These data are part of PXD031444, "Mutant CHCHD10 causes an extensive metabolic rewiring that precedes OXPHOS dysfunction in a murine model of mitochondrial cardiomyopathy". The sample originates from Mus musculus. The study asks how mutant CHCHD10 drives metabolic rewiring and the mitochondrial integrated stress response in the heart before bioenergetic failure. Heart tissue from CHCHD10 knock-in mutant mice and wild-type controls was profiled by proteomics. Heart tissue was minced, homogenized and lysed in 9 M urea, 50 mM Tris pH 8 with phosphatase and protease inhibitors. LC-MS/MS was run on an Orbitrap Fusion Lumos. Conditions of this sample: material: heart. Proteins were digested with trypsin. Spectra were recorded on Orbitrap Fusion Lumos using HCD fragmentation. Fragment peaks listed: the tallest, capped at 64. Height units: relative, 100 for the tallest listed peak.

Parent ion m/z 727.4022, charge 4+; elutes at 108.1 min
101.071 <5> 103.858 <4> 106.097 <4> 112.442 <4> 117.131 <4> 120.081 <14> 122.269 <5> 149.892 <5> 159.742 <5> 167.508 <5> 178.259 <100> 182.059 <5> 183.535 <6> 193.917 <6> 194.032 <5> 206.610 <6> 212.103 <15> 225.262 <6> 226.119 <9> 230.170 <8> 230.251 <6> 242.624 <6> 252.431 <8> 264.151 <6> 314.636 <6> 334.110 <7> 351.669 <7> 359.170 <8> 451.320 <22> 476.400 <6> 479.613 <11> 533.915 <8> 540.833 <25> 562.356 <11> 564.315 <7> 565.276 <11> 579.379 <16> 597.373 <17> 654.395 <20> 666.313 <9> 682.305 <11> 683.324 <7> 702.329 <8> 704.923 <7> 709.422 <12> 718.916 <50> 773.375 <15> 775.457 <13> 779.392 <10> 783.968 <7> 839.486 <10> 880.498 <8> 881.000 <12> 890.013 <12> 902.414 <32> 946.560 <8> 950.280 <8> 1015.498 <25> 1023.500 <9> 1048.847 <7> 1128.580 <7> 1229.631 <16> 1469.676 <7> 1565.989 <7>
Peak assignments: 565.276 = y(4), 702.329 = y(5), 351.669 = y(5)^2, 773.375 = y(6), 902.414 = y(7), 1015.498 = y(8), 1128.580 = y(9), 1229.631 = y(10), 540.833 = b(4)^2, 597.373 = b(5)^2, 654.395 = b(6)^2, 718.916 = b(7)^2, 775.457 = b(8)^2, 839.486 = b(9)^2, 890.013 = b(10)^2, 946.560 = b(11)^2, 881.000 = b(10)-H2O^2, 562.356 = int EK[+304.2071], 101.071 = Q immonium, 120.081 = F immonium
Call: [+304.2071]-VEK[+304.2071]DLNELQTLIEAHFENR [99%]
Calculated monoisotopic mass: 2905.5795 Da | Share of listed intensity explained: 43% | Backbone bonds with an ion: 12 of 18 | Organism: Mus musculus | Neutral mass: 2905.580 Da | Order not shown by the fragments: V1-D4, F16-R19